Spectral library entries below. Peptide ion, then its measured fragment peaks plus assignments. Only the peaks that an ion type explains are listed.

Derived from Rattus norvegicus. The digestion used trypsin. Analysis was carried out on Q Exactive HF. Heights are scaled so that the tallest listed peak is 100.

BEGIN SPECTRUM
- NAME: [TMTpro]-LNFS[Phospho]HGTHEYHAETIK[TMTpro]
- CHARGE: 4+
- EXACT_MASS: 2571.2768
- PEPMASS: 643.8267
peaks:
110.071,100% = Imm-H
120.081,12% = Imm-F
136.075,8% = Imm-Y
173.092,2% = int. AE-CO
181.108,2% = int. HA-CO
201.086,4% = int. AE
209.103,5% = int. HA
267.109,2% = int. HE
273.134,5% = int. YH-CO
301.130,6% = int. YH
305.214,9% = cleaved tag
320.135,2% = int. HAE-H2O
338.145,2% = int. HAE
372.166,3% = int. YHA
418.298,7% = b1
425.177,2% = int. GTHE
430.171,3% = int. HEY
451.319,73% = y1
532.341,13% = b2
564.403,27% = y2
583.330,3% = y7++
651.415,3% = a3
665.451,36% = y3
679.410,5% = b3
704.322,3% = b9++
748.431,12% = b4-H3PO4
766.904,3% = y10++
776.483,9% = y4-H2O
785.853,3% = b10++
786.407,2% = y11-H2O++
794.492,28% = y4
795.415,7% = y11++
865.530,23% = y5
885.488,10% = b5-H3PO4
942.510,9% = b6-H3PO4
1002.590,11% = y6
1043.560,8% = b7-H3PO4
1180.616,21% = b8-H3PO4
1309.659,69% = b9-H3PO4
1431.753,4% = y9
1472.722,75% = b10-H3PO4
1609.780,44% = b11-H3PO4
1680.818,24% = b12-H3PO4
1809.859,29% = b13-H3PO4
1910.907,8% = b14-H3PO4
END SPECTRUM
Probability: 99%

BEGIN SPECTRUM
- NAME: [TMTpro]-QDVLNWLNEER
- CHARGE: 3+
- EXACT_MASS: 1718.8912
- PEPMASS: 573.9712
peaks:
112.087,2% = Imm-R-NH3
158.092,4% = y1-NH3
159.092,46% = Imm-W
175.119,17% = y1
216.098,2% = int. NE-CO
226.082,2% = int. NE-H2O
228.134,6% = int. LN
244.093,7% = int. NE
273.135,7% = int. NW-CO
287.135,3% = y2-NH3
301.130,4% = int. NW
304.162,16% = y2
305.215,6% = cleaved tag
357.176,2% = int. LNE
373.135,1% = int. NEE
414.213,3% = int. LNW
433.204,5% = y3
433.273,14% = b1
530.220,7% = y4-NH3
531.270,2% = b2-NH3
547.247,40% = y4
548.300,100% = b2
619.374,14% = a3
643.304,3% = y5-NH3
647.369,65% = b3
660.331,47% = y5
732.459,2% = a4
760.453,22% = b4
829.382,5% = y6-NH3
846.410,34% = y6
846.497,3% = a5
874.495,31% = b5
943.427,12% = y7-NH3
960.454,43% = y7
1043.548,1% = b6-NH3
1056.511,7% = y8-NH3
1073.538,10% = y8
END SPECTRUM
Probability: 99%

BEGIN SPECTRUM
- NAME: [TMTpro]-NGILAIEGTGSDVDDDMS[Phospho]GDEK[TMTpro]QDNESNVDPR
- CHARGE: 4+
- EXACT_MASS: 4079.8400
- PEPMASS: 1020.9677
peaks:
157.133,3% = int. LA-CO
159.076,1% = int. GT
175.119,8% = y1
185.128,3% = int. LA
243.134,2% = int. IE
254.161,2% = y2-H2O
255.145,3% = y2-NH3
272.171,100% = y2
300.155,1% = int. IEG
305.214,2% = cleaved tag
387.199,2% = y3
419.256,2% = b1
476.278,9% = b2
561.368,4% = a3
589.362,39% = b3
600.309,2% = y5
687.341,4% = y6
702.446,48% = b4
745.489,1% = a5
756.457,1% = b5-NH3
773.483,79% = b5
816.382,2% = y7
858.572,1% = a6
886.567,24% = b6
930.425,5% = y8
1015.609,15% = b7
1045.454,2% = y9
1072.631,3% = b8
1173.510,1% = y10
1173.685,1% = b9
1414.752,2% = b12-H2O
1432.756,1% = b12
1445.676,1% = b22-H2O++
1605.816,3% = y11
1734.856,4% = y12
1906.903,2% = y14
1975.931,3% = y15-H3PO4
2106.962,6% = y16-H3PO4
2221.990,4% = y17-H3PO4
2337.013,4% = y18-H3PO4
2452.044,7% = y19-H3PO4
2551.115,4% = y20-H3PO4
3097.298,1% = y26-H3PO4
END SPECTRUM
Probability: 99%

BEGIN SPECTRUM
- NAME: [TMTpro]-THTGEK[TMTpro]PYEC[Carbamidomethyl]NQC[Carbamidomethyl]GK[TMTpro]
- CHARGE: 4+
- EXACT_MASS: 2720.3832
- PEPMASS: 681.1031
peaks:
110.071,6% = Imm-H
233.128,5% = int. PY-CO
261.124,4% = int. PY
275.082,2% = int. C[Carbamidomethyl]N
305.215,12% = cleaved tag
334.690,3% = y3++
342.194,2% = b4-H2O++
351.198,3% = b4++
390.166,6% = int. PYE
403.140,2% = int. C[Carbamidomethyl]NQ
406.264,8% = b1
451.320,12% = y1
508.294,4% = b8+++
508.342,51% = y2
515.327,9% = a2
543.321,14% = b2
550.197,2% = int. PYEC[Carbamidomethyl]
619.373,4% = int. GEK[TMTpro]
644.369,10% = b3
664.237,3% = int. PYEC[Carbamidomethyl]N
668.373,40% = y3
701.395,2% = b4
720.422,4% = int. TGEK[TMTpro]
778.420,6% = y4-H2O
779.403,10% = y4-NH3
792.296,3% = int. PYEC[Carbamidomethyl]NQ
796.431,6% = y4
802.439,6% = a5
812.421,2% = b5-H2O
830.433,19% = b5
893.451,1% = y5-NH3
910.473,4% = y5
1053.481,3% = y6-NH3
1070.508,3% = y6
1182.527,2% = y7-NH3
1234.740,18% = a6
1244.724,11% = b6-H2O
1262.735,100% = b6
1359.788,6% = b7
1442.639,2% = y9-NH3
1459.664,4% = y9
1494.857,14% = a8
1504.841,2% = b8-H2O
1522.852,10% = b8
1633.880,3% = b9-H2O
1651.895,30% = b9
1783.929,6% = a10
1811.924,6% = b10
1907.956,2% = b11-H2O
1925.966,23% = b11
2037.004,5% = b12-NH3
2054.029,11% = b12
2078.036,1% = y12
END SPECTRUM
Probability: 99%